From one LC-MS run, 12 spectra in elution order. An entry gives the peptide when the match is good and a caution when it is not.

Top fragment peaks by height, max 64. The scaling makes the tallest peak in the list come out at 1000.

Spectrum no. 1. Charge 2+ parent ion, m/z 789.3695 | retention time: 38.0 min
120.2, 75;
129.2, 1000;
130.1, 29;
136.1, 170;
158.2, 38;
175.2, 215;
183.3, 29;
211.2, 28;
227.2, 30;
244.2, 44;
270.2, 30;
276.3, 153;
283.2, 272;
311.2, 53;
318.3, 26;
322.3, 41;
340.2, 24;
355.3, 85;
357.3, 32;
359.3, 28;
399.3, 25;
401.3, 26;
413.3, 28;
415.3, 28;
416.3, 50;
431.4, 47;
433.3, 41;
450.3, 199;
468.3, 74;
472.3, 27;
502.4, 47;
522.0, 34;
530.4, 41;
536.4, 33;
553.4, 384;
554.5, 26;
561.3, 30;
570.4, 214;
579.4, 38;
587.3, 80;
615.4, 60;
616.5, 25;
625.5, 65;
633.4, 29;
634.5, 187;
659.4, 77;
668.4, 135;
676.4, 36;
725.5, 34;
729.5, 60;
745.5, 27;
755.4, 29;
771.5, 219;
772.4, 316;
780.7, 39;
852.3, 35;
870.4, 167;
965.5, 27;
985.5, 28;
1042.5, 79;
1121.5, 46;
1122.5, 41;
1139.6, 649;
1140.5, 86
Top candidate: YFKPGDSDDHQLR
Confidence: 99%
Monoisotopic mass: 1576.7270 Da
Bonds covered: 9 of 12
Neutral mass: 1576.724 Da
Residues the ladder does not order: Y1-F2, S7-D8, Q11-L12
Fragment matches:
| m/z | ion |
|---|---|
| 175.2 | y1 |
| 416.3 | y3 |
| 553.4 | y4 |
| 668.4 | y5 |
| 870.4 | y7 |
| 985.5 | y8 |
| 1042.5 | y9 |
| 1139.6 | y10 |
| 570.4 | y10(2+) |
| 634.5 | y11(2+) |
| 311.2 | b2 |
| 158.2 | y1-NH3 |
| 270.2 | y2-H2O |
| 399.3 | y3-NH3 |
| 1121.5 | y10-H2O |
| 283.2 | a2 |
| 120.2 | imm(F) |
| 554.5 | y4 M+1 |
| 1140.5 | y10 M+1 |

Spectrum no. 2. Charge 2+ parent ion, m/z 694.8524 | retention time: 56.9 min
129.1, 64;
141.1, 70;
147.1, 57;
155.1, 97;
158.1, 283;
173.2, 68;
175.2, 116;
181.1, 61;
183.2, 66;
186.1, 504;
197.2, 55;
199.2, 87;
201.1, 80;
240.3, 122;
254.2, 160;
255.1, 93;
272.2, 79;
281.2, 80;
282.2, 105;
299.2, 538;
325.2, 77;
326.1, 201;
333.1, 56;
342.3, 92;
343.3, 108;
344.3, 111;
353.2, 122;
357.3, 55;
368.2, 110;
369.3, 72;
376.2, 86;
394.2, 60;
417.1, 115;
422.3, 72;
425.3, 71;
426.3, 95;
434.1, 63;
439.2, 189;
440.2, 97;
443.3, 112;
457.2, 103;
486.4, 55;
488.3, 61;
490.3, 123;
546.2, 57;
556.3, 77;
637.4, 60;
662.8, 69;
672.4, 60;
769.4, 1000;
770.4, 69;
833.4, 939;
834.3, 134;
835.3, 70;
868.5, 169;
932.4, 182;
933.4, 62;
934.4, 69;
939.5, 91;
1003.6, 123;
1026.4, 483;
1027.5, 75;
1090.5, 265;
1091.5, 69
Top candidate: NAISAVPVM(+15.99)PW(+31.99)R
Confidence: 85%
Monoisotopic mass: 1387.6918 Da
Bonds covered: 8 of 11
Neutral mass: 1387.690 Da
Residues the ladder does not order: N1-A2, P7-V8, P10-W11
Fragment matches:
| m/z | ion |
|---|---|
| 175.2 | y1 |
| 490.3 | y3 |
| 637.4 | y4 |
| 833.4 | y6 |
| 417.1 | y6(2+) |
| 932.4 | y7 |
| 1003.6 | y8 |
| 1090.5 | y9 |
| 186.1 | b2 |
| 299.2 | b3 |
| 457.2 | b5 |
| 556.3 | b6 |
| 376.2 | y2-NH3 |
| 281.2 | b3-H2O |
| 282.2 | b3-NH3 |
| 368.2 | b4-H2O |
| 439.2 | b5-H2O |
| 158.1 | a2 or y1-NH3 |
| 834.3 | y6 M+1 |
| 933.4 | y7 M+1 |
| 1091.5 | y9 M+1 |

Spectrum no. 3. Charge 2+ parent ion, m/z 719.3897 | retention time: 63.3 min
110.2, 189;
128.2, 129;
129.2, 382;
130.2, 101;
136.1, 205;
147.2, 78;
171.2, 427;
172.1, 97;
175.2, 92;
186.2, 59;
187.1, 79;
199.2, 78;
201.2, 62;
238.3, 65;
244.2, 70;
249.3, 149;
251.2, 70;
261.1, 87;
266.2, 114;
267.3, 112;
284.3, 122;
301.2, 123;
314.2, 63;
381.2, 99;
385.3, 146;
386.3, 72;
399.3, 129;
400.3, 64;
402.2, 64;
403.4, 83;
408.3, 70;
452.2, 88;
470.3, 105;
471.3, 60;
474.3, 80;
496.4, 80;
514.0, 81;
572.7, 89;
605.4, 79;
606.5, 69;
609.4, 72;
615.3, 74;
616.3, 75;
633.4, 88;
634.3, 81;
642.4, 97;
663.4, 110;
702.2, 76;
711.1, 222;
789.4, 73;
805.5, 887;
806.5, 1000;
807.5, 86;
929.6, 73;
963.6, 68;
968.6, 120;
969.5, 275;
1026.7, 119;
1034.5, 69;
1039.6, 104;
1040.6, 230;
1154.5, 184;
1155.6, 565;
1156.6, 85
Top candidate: (+42.01)-LKDAYPVLYTGR
Confidence: 80%
Neutral mass: 1436.765 Da
Fragment matches:
| m/z | ion |
|---|---|
| 175.2 | y1 |
| 496.4 | y4 |
| 609.4 | y5 |
| 805.5 | y7 |
| 403.4 | y7(2+) |
| 968.6 | y8 |
| 1039.6 | y9 |
| 1154.5 | y10 |
| 284.3 | b2 |
| 399.3 | b3 |
| 470.3 | b4 |
| 633.4 | b5 |
| 266.2 | b2-H2O |
| 381.2 | b3-H2O |
| 615.3 | b5-H2O |
| 616.3 | b5-NH3 |
| 128.2 | a1 |
| 605.4 | a5 |
| 136.1 | imm(Y) |

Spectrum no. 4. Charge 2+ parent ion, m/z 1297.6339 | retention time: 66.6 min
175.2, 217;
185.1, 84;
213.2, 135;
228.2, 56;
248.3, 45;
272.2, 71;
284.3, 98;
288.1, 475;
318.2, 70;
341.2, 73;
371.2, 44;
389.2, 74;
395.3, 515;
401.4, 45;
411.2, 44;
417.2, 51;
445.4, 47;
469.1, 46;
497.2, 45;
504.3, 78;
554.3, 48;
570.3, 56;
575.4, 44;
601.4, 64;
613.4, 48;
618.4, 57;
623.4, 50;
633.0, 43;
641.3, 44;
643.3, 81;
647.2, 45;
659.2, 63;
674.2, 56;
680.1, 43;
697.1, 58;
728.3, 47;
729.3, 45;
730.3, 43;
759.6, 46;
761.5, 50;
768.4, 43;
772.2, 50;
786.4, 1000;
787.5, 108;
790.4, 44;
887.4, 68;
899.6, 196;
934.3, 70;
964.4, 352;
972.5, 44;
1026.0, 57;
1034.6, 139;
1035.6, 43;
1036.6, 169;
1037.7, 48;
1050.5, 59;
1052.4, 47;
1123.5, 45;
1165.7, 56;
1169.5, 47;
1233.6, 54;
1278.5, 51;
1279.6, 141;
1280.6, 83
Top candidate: VIAAGNGC(+57.02)TDDLQLEHLPANTDIR at M+1
Confidence: 75%
Runners-up: VIAAGN(+0.98)GC(+57.02)TDDLQLEHLPANTDIR (20%)
The extra dalton could be deamidation or an isotope peak.
Neutral mass: 2593.253 Da (M+1 peak)
Fragment matches (best match):
| m/z | ion |
|---|---|
| 175.2 | y1 |
| 288.1 | y2 |
| 504.3 | y4 |
| 618.4 | y5 |
| 786.4 | y7 |
| 899.6 | y8 |
| 1036.6 | y9 |
| 1165.7 | y10 |
| 1034.6 | y18(2+) |
| 213.2 | b2 |
| 284.3 | b3 |
| 601.4 | y5-NH3 |
| 768.4 | y7-H2O |
| 185.1 | a2 |
| 787.5 | y7 M+1 |
| 1037.7 | y9 M+1 |

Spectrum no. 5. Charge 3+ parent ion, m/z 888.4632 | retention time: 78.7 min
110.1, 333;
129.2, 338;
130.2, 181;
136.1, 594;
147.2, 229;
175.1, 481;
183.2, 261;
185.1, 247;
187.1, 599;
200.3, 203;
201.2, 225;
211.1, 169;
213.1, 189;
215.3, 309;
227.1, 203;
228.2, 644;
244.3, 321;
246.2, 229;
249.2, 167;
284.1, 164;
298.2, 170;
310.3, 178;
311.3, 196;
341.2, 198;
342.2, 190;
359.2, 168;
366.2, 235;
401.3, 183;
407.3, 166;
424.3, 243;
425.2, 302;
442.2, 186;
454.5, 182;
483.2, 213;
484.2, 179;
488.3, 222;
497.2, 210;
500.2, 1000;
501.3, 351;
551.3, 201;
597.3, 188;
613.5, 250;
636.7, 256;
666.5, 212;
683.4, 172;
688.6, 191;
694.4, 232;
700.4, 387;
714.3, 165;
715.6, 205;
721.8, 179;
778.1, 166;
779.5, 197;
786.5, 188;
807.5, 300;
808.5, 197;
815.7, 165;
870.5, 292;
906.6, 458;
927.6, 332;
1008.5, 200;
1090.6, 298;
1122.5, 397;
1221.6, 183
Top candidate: RPM(+15.99)PPVIVSYDSTLYNLSLPNNR at M+1
Confidence: 99%
Monoisotopic mass: 2661.3585 Da
Bonds covered: 13 of 22
Neutral mass: 2662.368 Da (M+1 peak)
Residues the ladder does not order: R1-M3, Y10-L14, P20-N22
Fragment matches:
| m/z | ion |
|---|---|
| 175.1 | y1 |
| 500.2 | y4 |
| 613.5 | y5 |
| 700.4 | y6 |
| 407.3 | y7(2+) |
| 927.6 | y8 |
| 1090.6 | y9 |
| 401.3 | b3 |
| 201.2 | b3(2+) |
| 298.2 | b5(2+) |
| 694.4 | b6 |
| 807.5 | b7 |
| 906.6 | b8 |
| 497.2 | b9(2+) |
| 483.2 | y4-NH3 |
| 683.4 | y6-NH3 |
| 778.1 | b14-H2O(2+) |
| 129.2 | a1 |
| 779.5 | a7 |
| 136.1 | imm(Y) |
| 501.3 | y4 M+1 |
| 808.5 | b7 M+1 |

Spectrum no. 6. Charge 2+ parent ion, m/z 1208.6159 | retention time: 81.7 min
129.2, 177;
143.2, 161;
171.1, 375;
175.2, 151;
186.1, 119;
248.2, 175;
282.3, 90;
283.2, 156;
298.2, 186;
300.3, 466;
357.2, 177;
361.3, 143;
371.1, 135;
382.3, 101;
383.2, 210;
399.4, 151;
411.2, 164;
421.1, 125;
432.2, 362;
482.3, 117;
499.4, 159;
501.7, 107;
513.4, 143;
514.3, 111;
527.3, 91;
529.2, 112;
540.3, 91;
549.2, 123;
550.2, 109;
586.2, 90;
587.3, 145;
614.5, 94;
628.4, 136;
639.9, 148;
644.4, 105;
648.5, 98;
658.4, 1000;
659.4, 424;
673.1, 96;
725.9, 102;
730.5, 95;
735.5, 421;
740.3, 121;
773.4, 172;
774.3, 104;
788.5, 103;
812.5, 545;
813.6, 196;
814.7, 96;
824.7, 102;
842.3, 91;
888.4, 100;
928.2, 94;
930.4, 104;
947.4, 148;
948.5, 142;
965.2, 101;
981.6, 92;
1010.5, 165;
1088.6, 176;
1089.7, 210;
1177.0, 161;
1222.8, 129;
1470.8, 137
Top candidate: GLEVGATGFDPK(+57.02)VSLDDPEALTK
Confidence: 70%
Neutral mass: 2415.217 Da
Fragment matches:
| m/z | ion |
|---|---|
| 248.2 | y2 |
| 361.3 | y3 |
| 432.2 | y4 |
| 658.4 | y6 |
| 773.4 | y7 |
| 888.4 | y8 |
| 1088.6 | y10 |
| 735.5 | y13(2+) |
| 171.1 | b2 |
| 300.3 | b3 |
| 527.3 | b6 |
| 628.4 | b7 |
| 947.4 | b10 |
| 129.2 | y1-H2O |
| 143.2 | a2 |
| 371.1 | a4 |
| 499.4 | a6 |
| 659.4 | y6 M+1 |
| 774.3 | y7 M+1 |

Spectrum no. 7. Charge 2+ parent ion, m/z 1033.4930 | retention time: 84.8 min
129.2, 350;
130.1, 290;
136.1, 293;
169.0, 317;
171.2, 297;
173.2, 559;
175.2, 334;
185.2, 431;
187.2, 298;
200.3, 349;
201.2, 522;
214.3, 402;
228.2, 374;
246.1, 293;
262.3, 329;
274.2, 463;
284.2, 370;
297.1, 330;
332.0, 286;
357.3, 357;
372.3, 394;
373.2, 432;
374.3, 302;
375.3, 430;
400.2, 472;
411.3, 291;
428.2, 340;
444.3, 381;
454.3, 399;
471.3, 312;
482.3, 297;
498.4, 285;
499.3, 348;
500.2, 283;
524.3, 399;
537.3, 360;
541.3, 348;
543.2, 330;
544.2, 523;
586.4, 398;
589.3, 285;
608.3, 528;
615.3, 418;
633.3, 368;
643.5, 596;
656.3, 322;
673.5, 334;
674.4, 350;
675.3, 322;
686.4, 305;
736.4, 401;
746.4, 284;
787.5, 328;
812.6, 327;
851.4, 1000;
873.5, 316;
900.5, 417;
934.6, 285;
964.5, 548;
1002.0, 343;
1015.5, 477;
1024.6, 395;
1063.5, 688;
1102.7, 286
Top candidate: SLTTDDIEQVLDQAM(+15.99)QDK
Confidence: 45%
Runners-up: SLTTNDIEQVLDQAM(+15.99)QDK at M+1 (45%)
Different peptides fit this precursor.
Neutral mass: 2064.971 Da
Fragment matches (best match):
| m/z | ion |
|---|---|
| 262.3 | y2 |
| 537.3 | y4 |
| 608.3 | y5 |
| 736.4 | y6 |
| 851.4 | y7 |
| 964.5 | y8 |
| 1063.5 | y9 |
| 201.2 | b2 |
| 633.3 | b6 |
| 746.4 | b7 |
| 1102.7 | b10 |
| 129.2 | y1-H2O |
| 284.2 | b3-H2O |
| 615.3 | b6-H2O |
| 173.2 | a2 |
| 274.2 | a3 |
| 1024.6 | precursor-H2O(2+) |

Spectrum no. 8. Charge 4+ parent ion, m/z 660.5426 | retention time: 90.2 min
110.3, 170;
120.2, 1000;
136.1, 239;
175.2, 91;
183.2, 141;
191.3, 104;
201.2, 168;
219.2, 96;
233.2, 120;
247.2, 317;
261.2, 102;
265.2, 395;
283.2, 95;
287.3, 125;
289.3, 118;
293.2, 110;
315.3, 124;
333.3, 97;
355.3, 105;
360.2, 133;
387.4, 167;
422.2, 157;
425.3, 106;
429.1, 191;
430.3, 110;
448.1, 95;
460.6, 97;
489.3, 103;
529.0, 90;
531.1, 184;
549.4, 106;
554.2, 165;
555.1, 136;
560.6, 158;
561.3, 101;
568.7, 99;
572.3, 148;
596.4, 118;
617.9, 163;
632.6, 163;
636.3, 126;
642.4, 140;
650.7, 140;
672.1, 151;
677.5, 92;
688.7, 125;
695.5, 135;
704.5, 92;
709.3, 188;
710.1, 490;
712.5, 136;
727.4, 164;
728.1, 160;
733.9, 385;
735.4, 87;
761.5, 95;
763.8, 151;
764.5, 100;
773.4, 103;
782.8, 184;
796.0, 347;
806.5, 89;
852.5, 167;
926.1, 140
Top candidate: EYFANYFLHMSDVTFHM(+15.99)AENR at M+1
Confidence: 98%
Monoisotopic mass: 2637.1417 Da
Bonds covered: 12 of 20
Neutral mass: 2638.141 Da (M+1 peak)
Residues the ladder does not order: E1-Y2, N5-Y6, M10-F15, A18-E19
Fragment matches:
| m/z | ion |
|---|---|
| 175.2 | y1 |
| 289.3 | y2 |
| 489.3 | y4 |
| 636.3 | y5 |
| 773.4 | y6 |
| 387.4 | y6(2+) |
| 727.4 | y12(2+) |
| 796.0 | y13(2+) |
| 852.5 | y14(2+) |
| 926.1 | y15(2+) |
| 710.1 | y17(3+) |
| 733.9 | y18(3+) |
| 293.2 | b2 |
| 422.2 | b3-H2O |
| 265.2 | a2 |
| 110.3 | imm(H) |
| 120.2 | imm(F) |
| 136.1 | imm(Y) |

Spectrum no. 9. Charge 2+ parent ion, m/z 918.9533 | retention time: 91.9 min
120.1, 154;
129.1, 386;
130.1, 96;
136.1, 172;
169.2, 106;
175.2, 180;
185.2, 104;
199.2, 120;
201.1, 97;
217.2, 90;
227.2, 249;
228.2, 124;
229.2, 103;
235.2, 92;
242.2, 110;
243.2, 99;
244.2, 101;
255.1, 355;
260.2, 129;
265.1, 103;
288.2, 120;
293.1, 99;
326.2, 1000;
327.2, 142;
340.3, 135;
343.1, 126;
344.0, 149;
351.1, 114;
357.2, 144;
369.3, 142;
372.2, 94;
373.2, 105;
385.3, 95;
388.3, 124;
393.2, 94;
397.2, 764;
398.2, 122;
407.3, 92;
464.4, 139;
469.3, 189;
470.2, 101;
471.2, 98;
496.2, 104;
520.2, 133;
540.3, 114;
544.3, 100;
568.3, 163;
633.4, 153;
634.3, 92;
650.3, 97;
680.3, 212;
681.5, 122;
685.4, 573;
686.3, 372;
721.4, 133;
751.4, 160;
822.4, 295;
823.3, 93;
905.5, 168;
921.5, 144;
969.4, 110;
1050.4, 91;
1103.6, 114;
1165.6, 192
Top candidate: (+26.02)-IDAAFQDEVAASEGFLK
Confidence: 90%
Monoisotopic mass: 1835.8941 Da
Bonds covered: 13 of 16
Neutral mass: 1835.892 Da
Residues the ladder does not order: I1-D2, S12-E13, L16-K17
Fragment matches:
| m/z | ion |
|---|---|
| 260.2 | y2 |
| 407.3 | y3 |
| 464.4 | y4 |
| 680.3 | y6 |
| 751.4 | y7 |
| 822.4 | y8 |
| 921.5 | y9 |
| 1050.4 | y10 |
| 1165.6 | y11 |
| 255.1 | b2 |
| 326.2 | b3 |
| 397.2 | b4 |
| 544.3 | b5 |
| 129.1 | y1-H2O |
| 242.2 | y2-H2O |
| 227.2 | a2 |
| 369.3 | a4 |
| 120.1 | imm(F) |
| 398.2 | b4 M+1 |
| 681.5 | y6 M+1 |
| 823.3 | y8 M+1 |

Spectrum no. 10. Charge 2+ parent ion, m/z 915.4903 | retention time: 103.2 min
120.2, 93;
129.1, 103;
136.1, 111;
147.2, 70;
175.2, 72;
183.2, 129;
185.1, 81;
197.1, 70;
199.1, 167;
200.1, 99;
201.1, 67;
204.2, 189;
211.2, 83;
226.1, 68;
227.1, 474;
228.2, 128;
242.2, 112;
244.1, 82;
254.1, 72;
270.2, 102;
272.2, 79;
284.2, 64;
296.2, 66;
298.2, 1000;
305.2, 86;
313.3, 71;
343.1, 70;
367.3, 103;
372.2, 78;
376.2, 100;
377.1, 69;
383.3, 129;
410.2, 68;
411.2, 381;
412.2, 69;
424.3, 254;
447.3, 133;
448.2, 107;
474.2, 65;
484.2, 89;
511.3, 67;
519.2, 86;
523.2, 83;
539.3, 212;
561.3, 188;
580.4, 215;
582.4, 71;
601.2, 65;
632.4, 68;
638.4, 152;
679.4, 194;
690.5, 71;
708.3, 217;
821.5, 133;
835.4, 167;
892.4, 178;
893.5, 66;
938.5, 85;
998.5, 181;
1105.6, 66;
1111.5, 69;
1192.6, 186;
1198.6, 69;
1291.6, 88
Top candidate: (+26.02)-EAAIQVSNVAIFNAATGK
Confidence: 90%
Monoisotopic mass: 1828.9683 Da
Bonds covered: 12 of 17
Neutral mass: 1828.966 Da
Residues the ladder does not order: E1-A2, S7-V9, A10-F12
Fragment matches:
| m/z | ion |
|---|---|
| 147.2 | y1 |
| 204.2 | y2 |
| 305.2 | y3 |
| 376.2 | y4 |
| 447.3 | y5 |
| 561.3 | y6 |
| 892.4 | y9 |
| 1192.6 | y12 |
| 1291.6 | y13 |
| 227.1 | b2 |
| 298.2 | b3 |
| 411.2 | b4 |
| 539.3 | b5 |
| 638.4 | b6 |
| 938.5 | b9 |
| 129.1 | y1-H2O |
| 690.5 | y7-H2O |
| 199.1 | a2 |
| 270.2 | a3 |
| 383.3 | a4 |
| 511.3 | a5 |
| 708.3 | y7 or b7-NH3 |
| 821.5 | y8 or b8-H2O |
| 120.2 | imm(F) |
| 412.2 | b4 M+1 |
| 893.5 | y9 M+1 |

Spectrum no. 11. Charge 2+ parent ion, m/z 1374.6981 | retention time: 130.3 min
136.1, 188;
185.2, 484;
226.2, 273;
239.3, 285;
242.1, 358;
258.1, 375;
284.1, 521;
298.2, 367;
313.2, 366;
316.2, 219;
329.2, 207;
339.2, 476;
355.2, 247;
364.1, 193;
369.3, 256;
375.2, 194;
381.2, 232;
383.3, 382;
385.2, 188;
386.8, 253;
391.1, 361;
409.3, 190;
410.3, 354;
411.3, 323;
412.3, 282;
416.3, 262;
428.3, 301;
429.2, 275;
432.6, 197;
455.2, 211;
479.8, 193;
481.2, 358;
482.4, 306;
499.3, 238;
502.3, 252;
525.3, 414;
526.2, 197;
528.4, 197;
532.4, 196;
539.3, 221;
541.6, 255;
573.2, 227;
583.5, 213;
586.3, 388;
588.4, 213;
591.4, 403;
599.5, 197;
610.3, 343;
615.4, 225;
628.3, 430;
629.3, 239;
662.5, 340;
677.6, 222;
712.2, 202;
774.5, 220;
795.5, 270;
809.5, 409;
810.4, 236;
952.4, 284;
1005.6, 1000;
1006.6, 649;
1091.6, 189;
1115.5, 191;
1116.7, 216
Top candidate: ESVLQAYPQIADWLQPVFASLDEK at M+1
Confidence: 90%
Monoisotopic mass: 2746.3854 Da
Bonds covered: 7 of 23
Neutral mass: 2747.382 Da (M+1 peak)
Residues the ladder does not order: E1-V3, L4-A6, Y7-Q15, P16-V17, S20-L21, D22-K24
Fragment matches:
| m/z | ion |
|---|---|
| 391.1 | y3 |
| 591.4 | y5 |
| 662.5 | y6 |
| 809.5 | y7 |
| 1005.6 | y9 |
| 316.2 | b3 |
| 628.3 | b6 |
| 1116.7 | y10-NH3 |
| 298.2 | b3-H2O |
| 539.3 | b5-H2O |
| 610.3 | b6-H2O |
| 774.5 | b7-NH3 or y13(2+) |
| 136.1 | imm(Y) |
| 810.4 | y7 M+1 |
| 1006.6 | y9 M+1 |

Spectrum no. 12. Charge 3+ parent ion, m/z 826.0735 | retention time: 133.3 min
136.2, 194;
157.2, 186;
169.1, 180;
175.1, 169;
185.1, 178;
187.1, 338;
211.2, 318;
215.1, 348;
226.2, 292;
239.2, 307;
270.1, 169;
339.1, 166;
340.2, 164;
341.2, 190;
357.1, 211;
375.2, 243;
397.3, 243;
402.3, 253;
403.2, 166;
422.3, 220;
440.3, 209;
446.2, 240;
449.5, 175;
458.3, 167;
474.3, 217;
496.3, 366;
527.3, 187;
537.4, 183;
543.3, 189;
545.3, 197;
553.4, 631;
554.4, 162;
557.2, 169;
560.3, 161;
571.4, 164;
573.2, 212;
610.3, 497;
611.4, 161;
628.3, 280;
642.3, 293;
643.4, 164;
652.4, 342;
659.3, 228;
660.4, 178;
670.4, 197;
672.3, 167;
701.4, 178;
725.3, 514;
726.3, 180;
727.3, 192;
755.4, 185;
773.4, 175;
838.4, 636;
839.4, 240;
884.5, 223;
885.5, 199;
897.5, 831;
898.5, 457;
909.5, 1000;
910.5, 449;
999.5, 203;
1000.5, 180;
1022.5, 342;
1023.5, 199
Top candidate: VSLEESVLSQVDDGDSNRAGKNR at M+1
Confidence: 80%
Neutral mass: 2475.199 Da (M+1 peak)
Fragment matches:
| m/z | ion |
|---|---|
| 175.1 | y1 |
| 474.3 | y4 |
| 545.3 | y5 |
| 187.1 | b2 |
| 157.2 | y1-H2O |
| 527.3 | y5-H2O |
| 884.5 | y8-H2O |
| 999.5 | y9-H2O |
| 169.1 | b2-H2O |
| 701.4 | y6 or b13(2+) |

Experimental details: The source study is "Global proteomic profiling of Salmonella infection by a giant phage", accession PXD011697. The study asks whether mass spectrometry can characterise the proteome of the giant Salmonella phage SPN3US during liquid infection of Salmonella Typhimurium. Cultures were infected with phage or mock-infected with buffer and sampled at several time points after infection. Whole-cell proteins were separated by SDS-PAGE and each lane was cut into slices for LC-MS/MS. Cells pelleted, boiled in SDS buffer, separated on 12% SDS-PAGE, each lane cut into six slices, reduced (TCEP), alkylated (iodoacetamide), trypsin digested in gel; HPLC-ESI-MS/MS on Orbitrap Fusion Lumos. Sample conditions: organism: Salmonella enterica serovar Typhimurium; material: cells; medium: M9CA medium with glucose. The proteins underwent trypsin digestion. Measured on Orbitrap Fusion Lumos. Expect fragment mass errors of up to 0.5 m/z.